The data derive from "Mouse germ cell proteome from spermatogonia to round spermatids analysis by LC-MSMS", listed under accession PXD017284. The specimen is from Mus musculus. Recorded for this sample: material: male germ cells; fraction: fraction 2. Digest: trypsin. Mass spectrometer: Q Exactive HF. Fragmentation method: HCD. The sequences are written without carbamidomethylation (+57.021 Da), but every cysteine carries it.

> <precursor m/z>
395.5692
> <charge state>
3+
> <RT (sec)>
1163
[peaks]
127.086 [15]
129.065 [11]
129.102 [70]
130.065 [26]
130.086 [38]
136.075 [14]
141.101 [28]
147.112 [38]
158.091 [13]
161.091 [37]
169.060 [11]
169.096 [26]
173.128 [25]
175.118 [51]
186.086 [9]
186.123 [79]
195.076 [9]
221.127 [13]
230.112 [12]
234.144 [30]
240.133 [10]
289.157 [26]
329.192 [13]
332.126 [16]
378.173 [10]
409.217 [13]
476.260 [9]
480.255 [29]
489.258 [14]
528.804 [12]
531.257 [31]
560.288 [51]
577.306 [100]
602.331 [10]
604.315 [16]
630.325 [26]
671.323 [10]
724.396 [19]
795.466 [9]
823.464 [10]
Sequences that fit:
1. KDERPILVSK (90%)
PTMs: none
Calculated monoisotopic mass: 1183.6925 Da
Backbone bonds with an ion: 3 of 9
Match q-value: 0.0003
From protein: Ubiquitin carboxyl-terminal hydrolase 26 (Usp26, Q99MX1)
Neutral mass: 1183.686 Da
Residues whose order the peaks leave open: D2-V8
Ions assigned:
mz,ion
129.102,y1-H2O
130.086,y1-NH3
147.112,y1
234.144,y2
528.804,y9++